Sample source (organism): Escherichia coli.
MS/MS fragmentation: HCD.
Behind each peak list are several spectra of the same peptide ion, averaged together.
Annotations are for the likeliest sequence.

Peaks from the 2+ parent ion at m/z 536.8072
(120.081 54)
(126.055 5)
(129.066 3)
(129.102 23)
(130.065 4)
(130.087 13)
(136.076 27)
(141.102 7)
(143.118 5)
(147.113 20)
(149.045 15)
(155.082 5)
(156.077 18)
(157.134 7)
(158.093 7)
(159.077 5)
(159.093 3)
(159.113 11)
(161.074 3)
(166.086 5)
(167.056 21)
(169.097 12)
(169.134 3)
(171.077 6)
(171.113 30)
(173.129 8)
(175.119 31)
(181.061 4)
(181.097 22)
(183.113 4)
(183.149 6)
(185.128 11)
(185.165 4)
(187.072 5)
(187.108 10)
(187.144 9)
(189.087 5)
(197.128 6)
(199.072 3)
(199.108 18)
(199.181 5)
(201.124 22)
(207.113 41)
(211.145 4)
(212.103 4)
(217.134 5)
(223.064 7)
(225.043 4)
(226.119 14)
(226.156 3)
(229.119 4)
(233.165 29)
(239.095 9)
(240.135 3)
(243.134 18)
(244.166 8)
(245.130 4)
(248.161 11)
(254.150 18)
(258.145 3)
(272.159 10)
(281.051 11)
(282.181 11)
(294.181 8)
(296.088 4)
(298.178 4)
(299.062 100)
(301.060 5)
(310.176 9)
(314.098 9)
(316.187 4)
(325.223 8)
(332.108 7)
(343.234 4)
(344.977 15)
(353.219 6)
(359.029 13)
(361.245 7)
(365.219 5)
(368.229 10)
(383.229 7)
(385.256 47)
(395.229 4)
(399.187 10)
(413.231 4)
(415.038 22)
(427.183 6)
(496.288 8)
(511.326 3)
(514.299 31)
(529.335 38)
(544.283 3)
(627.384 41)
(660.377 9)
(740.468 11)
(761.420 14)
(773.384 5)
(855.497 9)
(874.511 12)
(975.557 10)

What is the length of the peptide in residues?
Length: 10 residues.

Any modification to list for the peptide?
No reportable modification.

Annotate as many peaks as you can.
  147.113 y1 +K
  248.161 y2 +T
  361.245 y3 +L
  529.335 y5 +PA
  660.377 y6 +M
  761.420 y7 +T
  874.511 y8 +L
  975.557 y9 +T
  199.108 b2 +PT
  544.283 b5 +LTM
  129.102 y1-H2O
  130.087 y1-NH3
  343.234 y3-H2O
  511.326 y5-H2O
  181.097 b2-H2O
  294.181 b3-H2O
  395.229 b4-H2O
  171.113 a2

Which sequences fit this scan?
PTLTMPALTK
Match probability: 99%